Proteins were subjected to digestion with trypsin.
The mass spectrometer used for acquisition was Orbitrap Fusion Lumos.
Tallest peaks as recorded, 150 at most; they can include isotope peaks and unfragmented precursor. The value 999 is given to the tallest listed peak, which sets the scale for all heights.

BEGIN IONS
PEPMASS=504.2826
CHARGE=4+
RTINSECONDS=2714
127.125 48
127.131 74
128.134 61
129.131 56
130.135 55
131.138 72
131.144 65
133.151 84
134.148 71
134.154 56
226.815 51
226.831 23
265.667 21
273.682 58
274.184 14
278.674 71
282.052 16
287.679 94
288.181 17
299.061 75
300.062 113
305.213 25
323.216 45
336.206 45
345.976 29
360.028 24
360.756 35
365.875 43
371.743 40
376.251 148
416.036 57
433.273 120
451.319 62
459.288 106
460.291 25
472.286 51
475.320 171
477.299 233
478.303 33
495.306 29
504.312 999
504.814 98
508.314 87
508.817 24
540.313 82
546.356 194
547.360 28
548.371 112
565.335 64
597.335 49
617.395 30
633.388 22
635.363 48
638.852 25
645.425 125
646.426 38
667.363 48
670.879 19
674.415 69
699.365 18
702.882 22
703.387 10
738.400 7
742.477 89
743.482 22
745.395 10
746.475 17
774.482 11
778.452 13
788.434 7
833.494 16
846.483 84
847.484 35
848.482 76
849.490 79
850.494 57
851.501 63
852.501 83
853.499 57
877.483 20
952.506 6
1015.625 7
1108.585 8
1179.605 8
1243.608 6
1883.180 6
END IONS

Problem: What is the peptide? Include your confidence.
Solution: (tmtpro)-AVAAGM(ox)NPM(ox)DLK(tmtpro)R 99%

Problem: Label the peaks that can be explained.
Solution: 360.756 (y3 2+), 540.313 (y6 2+), 597.335 (y7 2+), 699.365 (y9 2+), 376.251 (b1), 475.320 (b2), 546.356 (b3), 617.395 (b4), 674.415 (b5), 1015.625 (y6-CH4SO), 508.314 (y6-CH4SO 2+), 565.335 (y7-CH4SO 2+), 667.363 (y9-CH4SO 2+), 305.213 (cleaved tag), 127.125 (reporter ion), 127.131 (reporter ion), 128.134 (reporter ion), 129.131 (reporter ion), 130.135 (reporter ion), 131.138 (reporter ion), 131.144 (reporter ion), 133.151 (reporter ion), 134.148 (reporter ion), 134.154 (reporter ion), 508.817 (y6-CH4SO 2+ 13C), 547.360 (b3 13C)

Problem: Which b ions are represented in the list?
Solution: b1, b2, b3, b4 and b5.

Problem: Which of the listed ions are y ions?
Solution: y3, y6, y7 and y9.

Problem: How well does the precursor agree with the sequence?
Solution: Calculated m/z 504.2822 implies an error of +0.8 ppm.

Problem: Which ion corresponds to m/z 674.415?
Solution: That's b5 at m/z 674.415, in other words the first 5 residues (AVAAG), charge 1+.